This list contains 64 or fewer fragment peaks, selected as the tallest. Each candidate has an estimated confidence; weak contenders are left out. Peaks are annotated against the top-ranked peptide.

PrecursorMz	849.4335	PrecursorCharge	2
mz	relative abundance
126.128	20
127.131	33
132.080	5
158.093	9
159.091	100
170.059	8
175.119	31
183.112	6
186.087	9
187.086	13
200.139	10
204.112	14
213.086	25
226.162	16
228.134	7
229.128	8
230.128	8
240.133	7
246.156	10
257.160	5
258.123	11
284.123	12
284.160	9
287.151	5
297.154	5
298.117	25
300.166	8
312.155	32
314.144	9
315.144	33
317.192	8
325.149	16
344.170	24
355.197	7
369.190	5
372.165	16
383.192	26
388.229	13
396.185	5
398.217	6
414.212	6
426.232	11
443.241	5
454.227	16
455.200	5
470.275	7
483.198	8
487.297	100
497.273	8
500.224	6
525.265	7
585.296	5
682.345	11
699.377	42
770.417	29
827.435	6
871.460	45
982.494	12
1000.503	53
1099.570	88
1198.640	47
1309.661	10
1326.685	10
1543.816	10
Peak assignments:
y1 +R 175.119
y2 +A 246.156
y3 +A 317.192
y4 +A 388.229
y5 +V 487.297
y7 +PD 699.377
y8 +A 770.417
y9 +T 871.460
y10 +E 1000.503
y11 +V 1099.570
y12 +V 1198.640
b3 +GGA 186.087
b4 +W 372.165
b5 +Q 500.224
y2-NH3 229.128
y3-NH3 300.166
y5-NH3 470.275
y6-NH3 585.296
y7-NH3 682.345
y10-H2O 982.494
y13-NH3 1309.661
b5-NH3 483.198
a3 158.093
a4 344.170
internal QV-CO 200.139
internal PD 213.086
internal QV 228.134
internal AW-CO 230.128
internal AW 258.123
internal APD 284.123
internal WQ-CO 287.151
internal PDV 312.155
internal WQ 315.144
internal APDV 383.192
internal WQV 414.212
internal PDVAA 454.227
internal PDVAAA 525.265
immonium W 159.091
Ranked matches:
1. GGAWQVVETAPDVAAAR [very high]
Elemental formula: C74H116N22O24
Theoretical neutral mass: 1696.8533 Da
Precursor mass error: -0.5 ppm
Matched intensity: 77%
Bond coverage: 13 of 16
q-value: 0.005
Taxon: Actinosynnema pretiosum
Observed mass: 1696.852 Da

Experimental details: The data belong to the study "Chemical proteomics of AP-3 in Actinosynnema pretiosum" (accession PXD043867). The analysed material came from Actinosynnema pretiosum. Sample details: strain: ATCC 31280; material: mycelium cell lysate; genotype: wild type; extract: photoaffinity probe pull-down, streptavidin enrichment; tmt mix: dead-YNE control probe (126) and QG-YNE AP-3 probe (127). Proteins were cut into peptides with trypsin. Fragmentation: HCD; instrument: Orbitrap Fusion Lumos.